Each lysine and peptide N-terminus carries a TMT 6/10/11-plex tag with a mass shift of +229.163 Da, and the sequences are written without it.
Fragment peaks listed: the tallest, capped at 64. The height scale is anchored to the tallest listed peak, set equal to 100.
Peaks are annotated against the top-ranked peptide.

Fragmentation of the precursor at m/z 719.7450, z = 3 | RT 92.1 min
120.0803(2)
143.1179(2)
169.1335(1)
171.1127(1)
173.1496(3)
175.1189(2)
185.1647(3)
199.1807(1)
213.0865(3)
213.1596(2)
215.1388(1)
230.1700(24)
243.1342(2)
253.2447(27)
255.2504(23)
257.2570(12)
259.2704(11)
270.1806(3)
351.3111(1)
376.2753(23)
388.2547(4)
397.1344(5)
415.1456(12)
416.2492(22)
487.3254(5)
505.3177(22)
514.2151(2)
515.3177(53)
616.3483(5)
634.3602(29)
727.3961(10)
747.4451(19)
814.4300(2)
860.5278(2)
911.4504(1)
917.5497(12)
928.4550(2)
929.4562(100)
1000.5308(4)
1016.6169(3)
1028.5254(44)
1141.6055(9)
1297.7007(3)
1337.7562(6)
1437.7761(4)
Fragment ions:
- 376.2753: y1
- 505.3177: y2
- 634.3602: y3
- 747.4451: y4
- 860.5278: y5
- 917.5497: y6
- 1016.6169: y7
- 416.2492: b1
- 515.3177: b2
- 727.3961: b4
- 814.4300: b5
- 929.4562: b6
- 1028.5254: b7
- 1141.6055: b8
- 1297.7007: b10
- 616.3483: y3-H2O
- 911.4504: b6-H2O
- 388.2547: a1
- 487.3254: a2
- 1000.5308: a7
- 143.1179: int. GL-CO
- 171.1127: int. GL
- 185.1647: int. VI-CO
- 213.0865: int. PD
- 213.1596: int. VI
- 215.1388: int. LE-CO
- 243.1342: int. LE
- 270.1806: int. IVG
- 415.1456: int. PDSD
- 514.2151: int. PDSDV
- 230.1700: cleaved tag
Suggested sequence: WVPDSDVIVGLLEEK - 50%; or WVPDSDVIVGILEEK - 50%
Leucine and isoleucine cannot be told apart here.

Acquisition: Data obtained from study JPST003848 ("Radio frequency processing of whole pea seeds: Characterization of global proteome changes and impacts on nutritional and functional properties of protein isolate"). The biological source of the sample is Lathyrus oleraceus subsp. oleraceus. Conditions of this sample: material: seed protein isolate. The proteins were cleaved with trypsin. Data were collected on Q Exactive.